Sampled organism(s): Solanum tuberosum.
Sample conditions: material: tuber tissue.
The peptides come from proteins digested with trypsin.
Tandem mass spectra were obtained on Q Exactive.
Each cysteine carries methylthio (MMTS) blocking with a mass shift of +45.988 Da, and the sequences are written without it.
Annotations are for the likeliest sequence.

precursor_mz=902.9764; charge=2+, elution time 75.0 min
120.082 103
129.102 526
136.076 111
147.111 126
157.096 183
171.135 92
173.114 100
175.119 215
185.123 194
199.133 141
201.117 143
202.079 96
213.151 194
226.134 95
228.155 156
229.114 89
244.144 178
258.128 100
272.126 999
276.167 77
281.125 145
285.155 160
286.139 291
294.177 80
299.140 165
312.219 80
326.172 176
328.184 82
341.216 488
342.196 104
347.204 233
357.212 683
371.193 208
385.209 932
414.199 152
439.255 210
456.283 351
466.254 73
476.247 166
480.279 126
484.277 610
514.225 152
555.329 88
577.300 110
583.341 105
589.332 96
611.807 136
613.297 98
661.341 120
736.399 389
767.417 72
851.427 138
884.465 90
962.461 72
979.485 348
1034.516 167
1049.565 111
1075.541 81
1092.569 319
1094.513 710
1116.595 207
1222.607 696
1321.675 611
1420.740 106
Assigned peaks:
b3	272.126
b4	385.209
y9	1094.513
y10	1222.607
a4	357.212
y11	1321.675
b5	484.277
a2	129.102
y6	736.399
a5	456.283
y8	979.485
int. GDL	286.139
y3	347.204
y1	175.119
b2	157.096
y4	476.247
y7	851.427
y10++	611.807
y11++	661.341
y12	1420.740
b6	583.341
imm(F)	120.082
y5	589.332
int. DLV	328.184
y2	276.167
y13++	767.417
y8-NH3	962.461
Shortlist:
1. VGDLVVKDQDFIEATR - 0.99
Modifications: none
Formula: C79H129N21O27
Bond coverage: 14 of 15
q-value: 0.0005
Observed mass: 1803.938 Da